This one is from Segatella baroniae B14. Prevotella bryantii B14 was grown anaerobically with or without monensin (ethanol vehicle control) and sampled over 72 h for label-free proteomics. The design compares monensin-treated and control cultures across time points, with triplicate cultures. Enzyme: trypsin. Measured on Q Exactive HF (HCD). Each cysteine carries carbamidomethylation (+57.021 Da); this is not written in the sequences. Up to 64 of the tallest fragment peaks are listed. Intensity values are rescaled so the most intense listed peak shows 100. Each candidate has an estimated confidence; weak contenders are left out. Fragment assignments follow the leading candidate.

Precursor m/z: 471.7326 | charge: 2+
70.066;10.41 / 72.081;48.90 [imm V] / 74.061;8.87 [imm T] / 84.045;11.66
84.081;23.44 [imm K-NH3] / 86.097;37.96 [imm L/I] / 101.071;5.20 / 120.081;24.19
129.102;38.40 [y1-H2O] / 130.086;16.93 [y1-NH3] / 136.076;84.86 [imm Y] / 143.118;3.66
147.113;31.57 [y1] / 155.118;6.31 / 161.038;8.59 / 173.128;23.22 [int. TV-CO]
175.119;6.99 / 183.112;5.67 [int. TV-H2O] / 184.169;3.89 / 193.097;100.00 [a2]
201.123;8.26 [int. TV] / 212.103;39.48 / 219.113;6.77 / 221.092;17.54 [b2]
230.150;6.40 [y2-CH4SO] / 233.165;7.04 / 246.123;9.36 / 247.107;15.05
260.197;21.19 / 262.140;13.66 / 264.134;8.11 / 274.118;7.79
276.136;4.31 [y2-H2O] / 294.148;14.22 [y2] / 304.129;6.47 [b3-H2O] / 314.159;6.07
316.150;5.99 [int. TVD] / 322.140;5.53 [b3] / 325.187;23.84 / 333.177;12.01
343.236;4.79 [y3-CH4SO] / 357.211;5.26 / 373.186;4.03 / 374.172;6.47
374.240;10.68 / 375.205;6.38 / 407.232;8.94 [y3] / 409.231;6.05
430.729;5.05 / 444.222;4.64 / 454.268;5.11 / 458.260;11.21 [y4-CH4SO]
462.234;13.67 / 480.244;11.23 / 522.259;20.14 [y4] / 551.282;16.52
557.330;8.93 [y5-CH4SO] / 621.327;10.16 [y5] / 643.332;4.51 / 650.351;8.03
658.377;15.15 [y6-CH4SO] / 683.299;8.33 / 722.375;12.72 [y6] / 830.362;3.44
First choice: GYTVDLM[Oxidation]K
Conf.: 0.99
Modifications: oxidation on M7 | Formula: C41H67N9O14S | Calculated mass: 941.4528 Da | Precursor mass error: -2.3 ppm | Matched intensity: 61% | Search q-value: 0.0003 | Protein: Peptidyl-dipeptidase Dcp (dcp, D8DSV3) | Location: 656-663
Probably co-isolated: QYVAFADK, charge 2, m/z 471.24; its peaks: 262.140 -> y2, 333.177 -> y3, 462.234 -> b4, 480.244 -> y4, 551.282 -> y5, 650.351 -> y6